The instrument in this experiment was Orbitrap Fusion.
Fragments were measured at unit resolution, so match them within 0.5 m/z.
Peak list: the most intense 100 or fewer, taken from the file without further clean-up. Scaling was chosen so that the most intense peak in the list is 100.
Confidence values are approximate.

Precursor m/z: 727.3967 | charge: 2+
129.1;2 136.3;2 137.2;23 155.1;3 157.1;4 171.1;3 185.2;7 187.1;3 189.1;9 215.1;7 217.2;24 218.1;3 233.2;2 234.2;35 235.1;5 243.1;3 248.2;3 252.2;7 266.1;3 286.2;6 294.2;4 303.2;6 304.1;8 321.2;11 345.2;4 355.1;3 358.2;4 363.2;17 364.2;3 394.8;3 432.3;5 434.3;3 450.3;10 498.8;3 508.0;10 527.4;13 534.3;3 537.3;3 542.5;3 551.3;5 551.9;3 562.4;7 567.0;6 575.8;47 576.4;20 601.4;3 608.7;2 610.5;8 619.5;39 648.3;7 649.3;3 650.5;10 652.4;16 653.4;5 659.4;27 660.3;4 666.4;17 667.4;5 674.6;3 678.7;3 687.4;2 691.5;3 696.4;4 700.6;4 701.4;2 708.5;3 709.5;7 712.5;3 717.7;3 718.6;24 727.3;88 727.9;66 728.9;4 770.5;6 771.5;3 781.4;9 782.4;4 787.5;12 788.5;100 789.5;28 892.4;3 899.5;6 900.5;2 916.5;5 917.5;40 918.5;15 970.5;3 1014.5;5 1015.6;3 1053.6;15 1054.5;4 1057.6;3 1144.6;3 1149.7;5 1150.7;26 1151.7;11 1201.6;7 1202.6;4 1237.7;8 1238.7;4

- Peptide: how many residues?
  A total of 12 residues.

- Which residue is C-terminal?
  Residue: lysine (K).

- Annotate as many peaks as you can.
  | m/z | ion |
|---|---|
| 137.2 | y1-H2O+ |
| 155.1 | y1+ |
| 189.1 | a2+ |
| 217.2 | b2+ |
| 286.2 | b3-H2O+ |
| 303.2 | y2-H2O+ |
| 304.1 | b3+ |
| 321.2 | y2+ |
| 434.3 | y3+ |
| 450.3 | y7-H2O++ |
| 527.4 | y8++ |
| 537.3 | b5+ |
| 562.4 | y4+ |
| 575.8 | y9++ |
| 610.5 | y10-H2O++ |
| 619.5 | y10++ |
| 648.3 | b6-H2O+ |
| 650.5 | b11++ |
| 666.4 | b6+ |
| 667.4 | b6+ isotope |
| 691.5 | y5+ |
| 718.6 | precursor-H2O++ |
| 770.5 | y6-H2O+ |
| 788.5 | y6+ |
| 789.5 | y6+ isotope |
| 892.4 | b8+ |
| 899.5 | y7-H2O+ |
| 917.5 | y7+ |
| 918.5 | y7+ isotope |
| 1053.6 | y8+ |
| 1054.5 | y8+ isotope |
| 1150.7 | y9+ |
| 1151.7 | y9+ isotope |
| 1237.7 | y10+ |
| 1238.7 | y10+ isotope |

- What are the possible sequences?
  1. SESPK[Label:13C(6)15N(2)]EPEQLR[Label:13C(6)15N(4)]K[Label:13C(6)15N(2)]	very high

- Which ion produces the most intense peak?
  m/z: 788.5 | Ion: y6+ | Description: the last 6 residues (PEQLRK), charge 1+